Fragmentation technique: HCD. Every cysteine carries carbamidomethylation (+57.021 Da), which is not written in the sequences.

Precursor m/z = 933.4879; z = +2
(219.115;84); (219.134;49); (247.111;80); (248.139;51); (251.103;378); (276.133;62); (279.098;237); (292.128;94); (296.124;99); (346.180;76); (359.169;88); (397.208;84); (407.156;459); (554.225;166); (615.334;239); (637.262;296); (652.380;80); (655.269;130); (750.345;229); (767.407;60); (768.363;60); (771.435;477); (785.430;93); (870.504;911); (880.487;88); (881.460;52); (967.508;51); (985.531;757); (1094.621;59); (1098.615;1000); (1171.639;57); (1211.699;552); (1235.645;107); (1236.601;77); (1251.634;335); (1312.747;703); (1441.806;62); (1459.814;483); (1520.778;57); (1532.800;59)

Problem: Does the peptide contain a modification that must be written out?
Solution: No modification to report.

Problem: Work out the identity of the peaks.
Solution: 1098.615 -> y10 | 870.504 -> y8 | 985.531 -> y9 | 1312.747 -> y12 | 1211.699 -> y11 | 1459.814 -> y13 | 771.435 -> y7 | 407.156 -> b3 | 251.103 -> a2 | 1251.634 -> b10 | 637.262 -> b5-H2O | 615.334 -> y6 | 279.098 -> b2 | 750.345 -> b6-H2O | 554.225 -> b4 | 655.269 -> b5 | 292.128 -> internal YQ | 785.430 -> y14-H2O 2+ | 397.208 -> internal PALD | 276.133 -> internal QF | 1441.806 -> y13-H2O | 768.363 -> b6 | 1532.800 -> b13 | 248.139 -> internal QF-CO | 219.134 -> y2

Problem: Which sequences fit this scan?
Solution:
* DYQFTILDVRPALDSL, probability 0.99